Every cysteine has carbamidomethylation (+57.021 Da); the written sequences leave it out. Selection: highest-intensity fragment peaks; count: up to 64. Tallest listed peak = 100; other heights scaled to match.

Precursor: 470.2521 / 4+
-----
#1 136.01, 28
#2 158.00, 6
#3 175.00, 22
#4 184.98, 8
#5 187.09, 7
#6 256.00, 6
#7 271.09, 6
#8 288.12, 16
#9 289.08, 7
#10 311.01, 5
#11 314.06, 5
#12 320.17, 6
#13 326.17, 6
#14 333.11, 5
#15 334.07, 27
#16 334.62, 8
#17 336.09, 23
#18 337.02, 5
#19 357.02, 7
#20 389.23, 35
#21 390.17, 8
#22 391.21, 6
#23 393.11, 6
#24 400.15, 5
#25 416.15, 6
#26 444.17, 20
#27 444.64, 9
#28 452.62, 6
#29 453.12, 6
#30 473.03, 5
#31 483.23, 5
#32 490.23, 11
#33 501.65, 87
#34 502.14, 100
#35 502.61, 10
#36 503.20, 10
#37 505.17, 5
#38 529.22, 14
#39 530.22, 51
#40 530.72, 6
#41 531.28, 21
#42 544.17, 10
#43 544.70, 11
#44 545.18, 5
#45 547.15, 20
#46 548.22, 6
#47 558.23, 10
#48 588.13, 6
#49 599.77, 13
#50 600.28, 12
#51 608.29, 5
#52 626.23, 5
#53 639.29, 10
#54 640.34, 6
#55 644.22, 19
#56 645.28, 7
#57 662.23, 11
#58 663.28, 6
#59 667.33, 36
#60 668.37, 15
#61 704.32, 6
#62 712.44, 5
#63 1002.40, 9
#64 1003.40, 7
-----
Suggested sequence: RLFLHYGDLTDGTTLR
Conf.: 99%
Modifications: none
Mass error: -0.1 ppm
Matched intensity: 56%
Cleavages seen: 10 of 15
Termini: one end was not made by the enzyme
Assigned peaks: 136.01: imm. Y, 158.00: y1-NH3, 175.00: y1, 271.09: y2-NH3, 288.12: y2, 334.07: b5 2+, 389.23: y3, 390.17: y3 13C, 400.15: b3-NH3, 490.23: y4, 502.14: b8 2+, 529.22: y5-H2O, 530.22: b4, 547.15: y5, 548.22: y5 13C, 558.23: b9 2+, 599.77: b10-H2O 2+, 639.29: a5, 644.22: y6-H2O, 662.23: y6, 663.28: y6 13C, 667.33: b5, 668.37: b5 13C, 1002.40: b8, 1003.40: b8 13C

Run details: Sample organism: Trichodesmium erythraeum IMS101. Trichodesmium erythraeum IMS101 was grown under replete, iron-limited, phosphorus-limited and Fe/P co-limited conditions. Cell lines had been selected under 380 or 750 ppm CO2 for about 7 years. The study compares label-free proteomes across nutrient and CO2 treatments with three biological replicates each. Sample conditions: strain: IMS101. Proteins were proteolysed with trypsin. Spectra from Orbitrap Fusion. Low-resolution MS/MS; allow 0.5 m/z on fragment masses.